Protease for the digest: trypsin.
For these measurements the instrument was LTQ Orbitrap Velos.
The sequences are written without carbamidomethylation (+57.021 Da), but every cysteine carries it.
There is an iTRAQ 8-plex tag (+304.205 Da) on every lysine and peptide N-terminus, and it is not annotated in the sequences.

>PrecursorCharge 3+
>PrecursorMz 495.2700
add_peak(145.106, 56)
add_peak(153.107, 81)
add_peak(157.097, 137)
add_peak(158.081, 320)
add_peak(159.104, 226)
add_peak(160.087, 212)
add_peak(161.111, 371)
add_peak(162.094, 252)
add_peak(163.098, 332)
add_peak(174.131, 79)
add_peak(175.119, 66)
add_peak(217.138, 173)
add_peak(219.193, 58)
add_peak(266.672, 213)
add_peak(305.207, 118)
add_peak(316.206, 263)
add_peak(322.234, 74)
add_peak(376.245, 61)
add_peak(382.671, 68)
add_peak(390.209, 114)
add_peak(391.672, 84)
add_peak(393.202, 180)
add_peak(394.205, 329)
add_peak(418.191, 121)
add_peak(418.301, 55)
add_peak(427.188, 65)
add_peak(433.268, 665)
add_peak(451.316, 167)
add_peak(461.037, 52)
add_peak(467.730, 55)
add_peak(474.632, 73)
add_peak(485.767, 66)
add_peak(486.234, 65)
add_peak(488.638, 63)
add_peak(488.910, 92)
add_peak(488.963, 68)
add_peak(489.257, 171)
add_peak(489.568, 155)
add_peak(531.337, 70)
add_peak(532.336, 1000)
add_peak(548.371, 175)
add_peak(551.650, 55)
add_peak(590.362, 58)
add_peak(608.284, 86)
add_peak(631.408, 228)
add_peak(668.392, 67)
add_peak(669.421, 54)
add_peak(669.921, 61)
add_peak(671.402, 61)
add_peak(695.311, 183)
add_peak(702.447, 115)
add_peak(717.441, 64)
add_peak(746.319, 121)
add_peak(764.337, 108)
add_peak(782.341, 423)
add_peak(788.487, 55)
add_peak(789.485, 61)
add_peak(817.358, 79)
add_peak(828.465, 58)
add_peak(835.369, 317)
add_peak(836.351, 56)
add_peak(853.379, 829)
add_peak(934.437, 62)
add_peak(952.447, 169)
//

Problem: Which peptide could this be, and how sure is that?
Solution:
- QVVASSW(+31.99)GTGR | high, 90%

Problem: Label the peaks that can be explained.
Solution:
532.336: b2+
853.379: y8+
433.268: b1+
782.341: y7+
835.369: y8-H2O+
631.408: b3+
695.311: y6+
489.257: parent-H2O+++
952.447: y9+
418.191: y8-H2O++
702.447: b4+
390.209: y4+
764.337: y7-H2O+
608.284: y5+
391.672: y7++
382.671: y7-H2O++
175.119: y1+
427.188: y8++
934.437: y9-H2O+
789.485: b5+
836.351: y8-NH3+
467.730: y9-H2O++

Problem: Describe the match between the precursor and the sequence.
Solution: Against the calculated m/z of 495.2651, the error is +10.0 ppm.